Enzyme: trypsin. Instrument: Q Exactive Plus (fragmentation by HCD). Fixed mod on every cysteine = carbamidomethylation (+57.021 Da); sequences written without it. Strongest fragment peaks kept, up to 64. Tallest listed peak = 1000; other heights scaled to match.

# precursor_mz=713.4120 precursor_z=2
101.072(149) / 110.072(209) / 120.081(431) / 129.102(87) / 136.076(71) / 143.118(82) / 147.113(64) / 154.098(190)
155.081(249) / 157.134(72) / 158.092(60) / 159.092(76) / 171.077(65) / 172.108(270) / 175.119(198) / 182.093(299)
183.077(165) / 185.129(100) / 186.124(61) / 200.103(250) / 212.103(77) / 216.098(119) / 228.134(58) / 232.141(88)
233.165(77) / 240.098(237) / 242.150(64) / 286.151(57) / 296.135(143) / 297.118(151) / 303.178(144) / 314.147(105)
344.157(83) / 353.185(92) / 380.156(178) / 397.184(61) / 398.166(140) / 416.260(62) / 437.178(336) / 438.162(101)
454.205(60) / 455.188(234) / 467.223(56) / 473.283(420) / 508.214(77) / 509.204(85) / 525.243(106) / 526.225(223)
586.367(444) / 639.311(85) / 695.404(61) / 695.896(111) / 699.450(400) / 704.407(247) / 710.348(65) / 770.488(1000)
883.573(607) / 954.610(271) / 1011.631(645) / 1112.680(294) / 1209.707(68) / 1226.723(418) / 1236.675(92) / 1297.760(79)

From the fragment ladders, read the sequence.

The precursor appears at m/z 713.4120 with charge 2+; its neutral mass is 1424.809 Da.

y series, C-terminal residue first, counted from water plus a proton (19.018):
y1 175.119: +156.101 = R
y2 232.141: +57.022 = G
y3 303.178: +71.037 = A
y4 416.260: +113.082 = L/I
y5 473.283: +57.023 = G
y6 586.367: +113.084 = L/I
y7 699.450: +113.083 = L/I
y8 770.488: +71.038 = A
y9 883.573: +113.085 = L/I
y10 954.610: +71.037 = A
y11 1011.631: +57.021 = G
y12 1112.680: +101.049 = T
y13 1226.723: +114.043 = N
y14 1297.760: +71.037 = A
Intact peptide (MH+) less the final y ion: 128.06 = Q

Here is the b series, read from the N-terminus and starting from a proton (1.007):
b2 200.103: +199.096 = a gap, perhaps A + Q
b3 314.147: +114.044 = N

For the matched peptide, QANTGAIAIIGLAGR, the calculated mass is 1424.810 Da. Note that the steps do not separate L from I.

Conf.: 99%
Peaks accounted for: 175.119 [y1], 232.141 [y2], 303.178 [y3], 416.260 [y4], 473.283 [y5], 586.367 [y6], 699.450 [y7], 770.488 [y8], 883.573 [y9], 954.610 [y10], 1011.631 [y11], 1112.680 [y12], 1226.723 [y13], 1297.760 [y14], 200.103 [b2], 314.147 [b3], 158.092 [y1-NH3], 1209.707 [y13-NH3], 182.093 [b2-H2O], 183.077 [b2-NH3], 296.135 [b3-H2O], 297.118 [b3-NH3], 397.184 [b4-H2O], 398.166 [b4-NH3], 454.205 [b5-H2O], 455.188 [b5-NH3], 525.243 [b6-H2O], 526.225 [b6-NH3], 639.311 [b7-NH3], 710.348 [b8-NH3], 101.072 [a1], 172.108 [a2], 286.151 [a3], 704.407 [parent-H2O^2+], 157.134 [internal-AI-CO], 185.129 [internal-AI], 216.098 [internal-NT], 242.150 [internal-GAI], 344.157 [internal-ANTG]